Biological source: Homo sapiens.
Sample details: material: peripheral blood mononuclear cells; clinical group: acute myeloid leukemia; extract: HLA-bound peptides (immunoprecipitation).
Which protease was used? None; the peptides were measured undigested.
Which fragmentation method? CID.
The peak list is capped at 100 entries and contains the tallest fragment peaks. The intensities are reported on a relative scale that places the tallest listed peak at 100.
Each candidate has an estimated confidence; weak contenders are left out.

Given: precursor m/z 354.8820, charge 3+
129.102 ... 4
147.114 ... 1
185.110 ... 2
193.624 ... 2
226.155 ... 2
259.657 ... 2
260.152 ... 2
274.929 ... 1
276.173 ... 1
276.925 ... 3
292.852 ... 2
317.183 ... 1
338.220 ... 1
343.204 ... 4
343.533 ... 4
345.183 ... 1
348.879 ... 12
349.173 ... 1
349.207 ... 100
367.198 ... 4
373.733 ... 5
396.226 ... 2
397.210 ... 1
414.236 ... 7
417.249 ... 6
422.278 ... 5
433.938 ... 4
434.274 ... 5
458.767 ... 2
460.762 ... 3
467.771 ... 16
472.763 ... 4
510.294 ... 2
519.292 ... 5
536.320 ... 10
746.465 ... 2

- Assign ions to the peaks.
  y(1) 147.11
y(3) 422.28
y(4) 536.32
y(6) 746.47
y(6)^2 373.73
y(7)^2 417.25
y(8)^2 467.77
b(3) 317.18
b(4) 414.24
b(8)^2 458.77
y(1)-18 129.10
y(4)-17 519.29
y(4)-17^2 260.15
b(4)-18 396.23
b(4)-17 397.21
b(5)-17 510.29
parent-18^3 348.88
parent-17^3 349.21
int(FK) 276.17

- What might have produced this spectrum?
  KTSPLNFKK
Confidence: very high
Next best: none in contention

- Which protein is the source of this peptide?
  Tyrosine-protein kinase BTK (BTK, Q06187), residues 19 to 27.

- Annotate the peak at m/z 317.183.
  That peak, m/z 317.183, is b(3): the first 3 residues (KTS), charge 1+.

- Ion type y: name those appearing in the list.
  y1, y3, y4, y6, y7 and y8.

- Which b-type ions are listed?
  b3, b4 and b8.